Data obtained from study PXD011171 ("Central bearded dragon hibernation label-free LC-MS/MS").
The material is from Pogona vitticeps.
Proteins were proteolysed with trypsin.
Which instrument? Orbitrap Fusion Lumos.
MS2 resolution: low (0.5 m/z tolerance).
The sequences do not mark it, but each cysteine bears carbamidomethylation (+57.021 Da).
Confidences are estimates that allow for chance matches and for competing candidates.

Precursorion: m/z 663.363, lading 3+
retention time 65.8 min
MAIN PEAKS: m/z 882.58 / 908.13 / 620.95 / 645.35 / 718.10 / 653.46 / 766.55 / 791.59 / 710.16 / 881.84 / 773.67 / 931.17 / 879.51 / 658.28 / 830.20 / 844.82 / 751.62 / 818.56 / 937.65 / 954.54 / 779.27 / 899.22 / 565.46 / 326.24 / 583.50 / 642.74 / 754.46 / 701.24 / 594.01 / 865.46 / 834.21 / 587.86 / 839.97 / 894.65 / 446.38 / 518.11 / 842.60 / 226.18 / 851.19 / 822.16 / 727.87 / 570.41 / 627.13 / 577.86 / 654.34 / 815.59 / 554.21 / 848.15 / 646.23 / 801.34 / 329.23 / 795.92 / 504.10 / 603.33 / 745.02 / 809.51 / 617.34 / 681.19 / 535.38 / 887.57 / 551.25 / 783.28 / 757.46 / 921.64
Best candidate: KPPPDEKEIAEALKIFY
Probability correct: 0.99
Modified residues: none
Theoretical neutral mass: 1987.0666 Da
Matched intensity: 15%
Cleavages seen: 7 of 16
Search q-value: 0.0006
Species: Pogona vitticeps
Measured neutral mass: 1987.067 Da
Residues whose order the peaks leave open: K1-P2, P3-D5, E6-I9, A10-E11, K14-I15, F16-Y17
Identified fragments:
m/z 226.18: b2
m/z 329.23: y2
m/z 518.11: b9(2+)
m/z 535.38: b5
m/z 570.41: y4
m/z 653.46: b12(2+)
m/z 710.16: b13(2+)
m/z 754.46: y6
m/z 921.64: b8 or y16-H2O(2+)
m/z 954.54: y8